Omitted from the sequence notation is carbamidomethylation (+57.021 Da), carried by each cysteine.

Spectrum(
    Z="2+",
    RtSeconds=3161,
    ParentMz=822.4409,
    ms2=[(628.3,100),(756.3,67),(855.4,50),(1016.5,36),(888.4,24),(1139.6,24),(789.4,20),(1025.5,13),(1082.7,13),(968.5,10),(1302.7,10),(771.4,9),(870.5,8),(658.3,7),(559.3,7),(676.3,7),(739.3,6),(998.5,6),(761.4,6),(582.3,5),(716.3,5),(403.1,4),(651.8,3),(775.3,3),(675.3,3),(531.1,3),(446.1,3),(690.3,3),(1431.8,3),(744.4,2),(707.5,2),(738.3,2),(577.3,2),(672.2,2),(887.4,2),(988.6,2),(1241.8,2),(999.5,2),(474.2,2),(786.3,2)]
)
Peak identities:
  403.1 y3
  474.2 y4
  531.1 y5
  628.3 y6
  651.8 y13++
  658.3 b7-H2O
  676.3 b7
  716.3 y14++
  738.3 y7-H2O
  739.3 y7-NH3
  756.3 y7
  761.4 a8
  771.4 b8-H2O
  789.4 b8
  855.4 y8
  870.5 b9-H2O
  888.4 b9
  968.5 y9
  988.6 a10
  998.5 b10-H2O
  1016.5 b10
  1025.5 y10
  1082.7 y11
  1139.6 y12
  1302.7 y13
  1431.8 y14
Possible identities: {"LVEYGGGLVQPGAS[+27.9949]LR": "85%"}
Calculated monoisotopic mass: 1642.8679 Da | Mass error: -0.4 ppm | Intensity explained: 91% | Cleavages seen: 12 of 15

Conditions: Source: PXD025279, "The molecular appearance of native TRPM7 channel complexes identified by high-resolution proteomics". Protease: trypsin. Run on LTQ Orbitrap Elite. Fragment masses are of low resolution, good to about 0.5 m/z.